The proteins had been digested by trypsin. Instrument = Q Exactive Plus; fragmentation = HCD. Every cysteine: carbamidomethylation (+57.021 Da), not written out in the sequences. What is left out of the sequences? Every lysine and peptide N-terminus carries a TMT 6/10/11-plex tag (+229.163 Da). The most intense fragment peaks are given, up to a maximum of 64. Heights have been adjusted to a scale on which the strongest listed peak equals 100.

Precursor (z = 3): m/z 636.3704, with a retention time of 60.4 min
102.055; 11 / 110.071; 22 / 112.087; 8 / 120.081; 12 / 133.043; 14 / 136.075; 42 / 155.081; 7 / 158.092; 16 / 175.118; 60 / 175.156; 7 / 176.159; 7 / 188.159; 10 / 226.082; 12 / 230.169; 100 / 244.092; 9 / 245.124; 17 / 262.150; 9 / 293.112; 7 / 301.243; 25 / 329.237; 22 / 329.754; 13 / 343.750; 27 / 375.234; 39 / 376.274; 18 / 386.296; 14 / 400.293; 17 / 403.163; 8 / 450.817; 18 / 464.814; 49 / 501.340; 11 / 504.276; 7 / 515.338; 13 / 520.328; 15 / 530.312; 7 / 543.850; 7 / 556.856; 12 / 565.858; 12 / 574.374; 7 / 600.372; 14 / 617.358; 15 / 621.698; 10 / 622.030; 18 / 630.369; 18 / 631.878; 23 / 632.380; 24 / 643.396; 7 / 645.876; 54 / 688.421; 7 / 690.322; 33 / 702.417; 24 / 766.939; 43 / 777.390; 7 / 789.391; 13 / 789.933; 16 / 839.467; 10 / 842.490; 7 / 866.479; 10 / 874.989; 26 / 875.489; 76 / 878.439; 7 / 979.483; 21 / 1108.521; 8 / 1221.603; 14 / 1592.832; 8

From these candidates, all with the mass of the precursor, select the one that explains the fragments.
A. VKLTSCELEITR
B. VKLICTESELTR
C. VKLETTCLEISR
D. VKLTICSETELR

It is C, VKLETTCLEISR. The b and y ions that match come to 8 for A, 7 for B, 20 for C and 8 for D.

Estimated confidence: 99%
Fragment annotation: 175.118 = y1 | 262.150 = y2 | 375.234 = y3 | 504.276 = y4 | 617.358 = y5 | 777.390 = y6 | 878.439 = y7 | 979.483 = y8 | 1108.521 = y9 | 1221.603 = y10 | 789.933 = y11++ | 329.237 = b1 | 343.750 = b2++ | 400.293 = b3++ | 464.814 = b4++ | 515.338 = b5++ | 565.858 = b6++ | 645.876 = b7++ | 702.417 = b8++ | 766.939 = b9++ | 158.092 = y1-NH3 | 245.124 = y2-NH3 | 556.856 = b6-H2O++ | 301.243 = a1 | 630.369 = precursor-H2O+++ | 403.163 = CLE internal | 102.055 = imm E | 112.087 = imm R-NH3 | 133.043 = imm C(cam) | 230.169 = cleaved tag